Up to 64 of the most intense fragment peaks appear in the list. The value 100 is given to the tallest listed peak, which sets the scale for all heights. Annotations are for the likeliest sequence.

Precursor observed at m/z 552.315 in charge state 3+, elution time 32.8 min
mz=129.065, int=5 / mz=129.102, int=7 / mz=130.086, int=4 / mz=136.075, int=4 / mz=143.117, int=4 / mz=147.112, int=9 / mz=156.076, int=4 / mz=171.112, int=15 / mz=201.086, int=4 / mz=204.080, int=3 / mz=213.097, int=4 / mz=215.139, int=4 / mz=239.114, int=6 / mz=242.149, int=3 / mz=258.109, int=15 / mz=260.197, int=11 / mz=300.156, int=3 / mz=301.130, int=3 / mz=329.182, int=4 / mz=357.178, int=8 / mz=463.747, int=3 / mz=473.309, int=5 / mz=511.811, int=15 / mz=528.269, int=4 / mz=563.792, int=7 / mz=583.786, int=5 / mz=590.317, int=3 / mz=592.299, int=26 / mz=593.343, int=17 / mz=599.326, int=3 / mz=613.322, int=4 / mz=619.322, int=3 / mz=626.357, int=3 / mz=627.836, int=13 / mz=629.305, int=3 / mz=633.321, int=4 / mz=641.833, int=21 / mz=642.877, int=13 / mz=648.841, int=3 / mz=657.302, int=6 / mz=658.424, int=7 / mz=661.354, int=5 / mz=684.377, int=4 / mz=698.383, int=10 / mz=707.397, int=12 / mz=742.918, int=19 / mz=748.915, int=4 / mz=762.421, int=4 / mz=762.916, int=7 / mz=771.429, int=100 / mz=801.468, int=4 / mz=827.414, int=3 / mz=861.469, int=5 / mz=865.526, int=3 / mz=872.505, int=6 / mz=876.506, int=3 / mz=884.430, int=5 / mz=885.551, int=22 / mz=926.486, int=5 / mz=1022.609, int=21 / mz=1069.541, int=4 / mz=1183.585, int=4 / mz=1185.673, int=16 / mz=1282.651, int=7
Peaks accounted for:
- 147.112: y1 +K
- 260.197: y2 +I
- 473.309: y4 +NV
- 658.424: y5 +K[Carbamidomethyl]
- 885.551: y7 +NL
- 1022.609: y8 +H
- 511.811: y8++
- 1185.673: y9 +Y
- 593.343: y9++
- 642.877: y10++ +V
- 707.397: y11++ +E
- 742.918: y12++ +A
- 771.429: y13++ +G
- 171.112: b2 +IG
- 242.149: b3 +A
- 633.321: b6 +EVY
- 884.430: b8 +HN
- 648.841: b11++ +LK[Carbamidomethyl]N
- 698.383: b12++ +V
- 129.102: y1-H2O
- 130.086: y1-NH3
- 762.421: y13-H2O++
- 762.916: y13-NH3++
- 143.117: a2
- 129.065: int GA
- 201.086: int AE
- 258.109: int GAE
- 300.156: int AEV
- 301.130: int YH
- 357.178: int GAEV
- 136.075: imm Y
Sequences that fit: {"IGAEVYHNLK[Carbamidomethyl]NVIK": "fairly confident, 90%"}
PTMs: carbamidomethylation on K10 | Calculated monoisotopic mass: 1653.9202 Da | Matched intensity: 67% | Neutral mass: 1653.923 Da | Stretches of unproven order: none

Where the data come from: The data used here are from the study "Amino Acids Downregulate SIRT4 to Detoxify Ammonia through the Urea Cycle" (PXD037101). Sample from Mus musculus. Sample details: material: liver; extract: carbamyl-lysine peptide immunoenrichment. Digest: trypsin. For these measurements the instrument was Orbitrap Fusion Lumos and fragmentation was done by HCD.